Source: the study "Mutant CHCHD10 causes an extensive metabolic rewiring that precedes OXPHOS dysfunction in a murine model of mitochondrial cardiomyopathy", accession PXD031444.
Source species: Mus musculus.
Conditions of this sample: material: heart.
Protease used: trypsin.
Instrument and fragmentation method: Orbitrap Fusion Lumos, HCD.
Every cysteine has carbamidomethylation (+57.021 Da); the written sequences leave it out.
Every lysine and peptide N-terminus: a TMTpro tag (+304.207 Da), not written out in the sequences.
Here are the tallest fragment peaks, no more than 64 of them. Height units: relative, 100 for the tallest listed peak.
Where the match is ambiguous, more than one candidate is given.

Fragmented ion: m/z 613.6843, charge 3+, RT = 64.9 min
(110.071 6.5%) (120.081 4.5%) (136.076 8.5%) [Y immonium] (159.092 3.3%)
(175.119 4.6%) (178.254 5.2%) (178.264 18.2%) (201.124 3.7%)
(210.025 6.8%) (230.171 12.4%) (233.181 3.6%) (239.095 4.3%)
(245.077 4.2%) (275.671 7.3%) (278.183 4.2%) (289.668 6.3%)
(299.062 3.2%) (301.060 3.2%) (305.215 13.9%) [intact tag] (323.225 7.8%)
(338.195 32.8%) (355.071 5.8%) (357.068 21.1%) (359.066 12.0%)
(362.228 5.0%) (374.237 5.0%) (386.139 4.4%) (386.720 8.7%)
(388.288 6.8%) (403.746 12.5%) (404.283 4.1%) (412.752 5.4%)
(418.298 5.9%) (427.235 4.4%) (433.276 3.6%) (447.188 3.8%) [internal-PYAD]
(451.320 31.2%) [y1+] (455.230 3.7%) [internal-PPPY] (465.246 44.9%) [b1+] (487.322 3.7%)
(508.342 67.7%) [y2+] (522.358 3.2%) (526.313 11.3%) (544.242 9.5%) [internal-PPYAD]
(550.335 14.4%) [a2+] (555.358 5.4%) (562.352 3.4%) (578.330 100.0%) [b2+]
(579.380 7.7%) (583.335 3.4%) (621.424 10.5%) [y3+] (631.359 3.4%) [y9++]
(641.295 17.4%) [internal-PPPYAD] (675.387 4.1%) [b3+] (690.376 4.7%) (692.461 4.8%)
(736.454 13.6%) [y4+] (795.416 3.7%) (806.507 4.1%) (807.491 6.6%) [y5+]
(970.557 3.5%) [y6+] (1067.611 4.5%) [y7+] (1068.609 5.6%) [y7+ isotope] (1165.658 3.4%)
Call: CIPPPYADLGK
How sure: 99%
Mods: only the fixed ones
Calculated mass: 1838.0257 Da
Mass error: +2.9 ppm
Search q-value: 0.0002
From protein: Non-selective voltage-gated ion channel VDAC2 (Vdac2, Q60930)
Position in protein: 14-24
Species: Mus musculus
Observed mass: 1838.031 Da